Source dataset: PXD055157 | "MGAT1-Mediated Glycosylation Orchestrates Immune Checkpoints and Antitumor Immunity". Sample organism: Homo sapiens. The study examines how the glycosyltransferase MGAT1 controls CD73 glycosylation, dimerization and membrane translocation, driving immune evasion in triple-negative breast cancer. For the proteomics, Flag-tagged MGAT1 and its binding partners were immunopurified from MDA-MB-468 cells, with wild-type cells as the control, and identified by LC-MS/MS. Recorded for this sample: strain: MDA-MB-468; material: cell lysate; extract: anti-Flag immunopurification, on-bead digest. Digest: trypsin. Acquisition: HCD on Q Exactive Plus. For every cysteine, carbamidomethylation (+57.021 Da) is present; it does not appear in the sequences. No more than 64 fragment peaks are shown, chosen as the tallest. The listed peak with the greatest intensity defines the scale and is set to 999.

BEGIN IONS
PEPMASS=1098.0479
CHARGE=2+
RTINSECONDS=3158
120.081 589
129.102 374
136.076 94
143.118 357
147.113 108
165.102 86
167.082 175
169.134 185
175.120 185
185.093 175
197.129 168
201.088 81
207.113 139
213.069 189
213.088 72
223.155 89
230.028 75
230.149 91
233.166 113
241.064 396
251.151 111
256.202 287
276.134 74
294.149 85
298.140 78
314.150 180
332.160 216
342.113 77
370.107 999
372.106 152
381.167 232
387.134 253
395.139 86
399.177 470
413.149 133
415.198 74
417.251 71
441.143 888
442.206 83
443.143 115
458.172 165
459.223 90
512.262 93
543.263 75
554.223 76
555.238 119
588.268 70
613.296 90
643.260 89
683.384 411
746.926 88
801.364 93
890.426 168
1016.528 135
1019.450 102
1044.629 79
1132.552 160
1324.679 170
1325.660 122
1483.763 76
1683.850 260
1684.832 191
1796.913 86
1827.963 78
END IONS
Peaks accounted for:
| m/z | ion |
|---|---|
| 175.12 | y1 +R |
| 890.43 | y8 |
| 1132.55 | y10 +LE |
| 1683.85 | y14 |
| 1796.91 | y15 +I |
| 399.18 | b3 +NFH |
| 512.26 | b4 +I |
| 381.17 | b3-H2O |
| 120.08 | imm F |
| 136.08 | imm Y |
ID: NFHIFYQLLEGGEEETLR - 90%
Modified residues: none; Elemental formula: C100H147N25O31; Calculated mass: 2194.0695 Da; Precursor error: +5.4 ppm; Intensity explained: 20%; Backbone bonds with an ion: 5 of 17; Protein match: Unconventional myosin-Ic (MYO1C, O00159)